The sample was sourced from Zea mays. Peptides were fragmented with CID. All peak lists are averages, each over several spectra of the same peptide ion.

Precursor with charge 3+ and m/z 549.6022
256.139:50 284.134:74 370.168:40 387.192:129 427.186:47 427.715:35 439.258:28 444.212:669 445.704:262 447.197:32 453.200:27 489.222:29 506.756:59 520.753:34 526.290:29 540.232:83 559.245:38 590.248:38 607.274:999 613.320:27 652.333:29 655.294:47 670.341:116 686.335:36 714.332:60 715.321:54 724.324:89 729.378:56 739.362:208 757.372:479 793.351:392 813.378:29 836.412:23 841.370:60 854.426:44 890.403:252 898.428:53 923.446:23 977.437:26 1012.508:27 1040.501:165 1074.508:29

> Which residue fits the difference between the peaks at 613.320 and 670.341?
Here the gap is 57.021, a match for glycine (G) with its residue mass of 57.021.

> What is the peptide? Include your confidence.
AKPAASSGSPWYGPDR, 0.99

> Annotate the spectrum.
y5 607.274, y4 444.212, b9 757.372, y6 793.351, y7²⁺ 445.704, y7 890.403, b9-H2O 739.362, b11 1040.501, y3 387.192, b8 670.341, y14²⁺ 724.324, int PW 284.134, a9 729.378, y14-H2O²⁺ 715.321, int PW-CO 256.139, y4-NH3 427.186, b10 854.426, y3-NH3 370.168, y5-NH3 590.248, b10²⁺ 427.715, b11²⁺ 520.753, int PWY 447.197, y8²⁺ 489.222, b8-H2O 652.333, b6 526.290, b5 439.258, a11 1012.508, b7 613.320, y8 977.437, b10-H2O 836.412

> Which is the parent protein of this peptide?
Chlorophyll a-b binding protein M9, chloroplastic (CAB-M9, P27497), residues 39 to 54.

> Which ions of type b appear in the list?
b5, b6, b7, b8, b9, b10 and b11.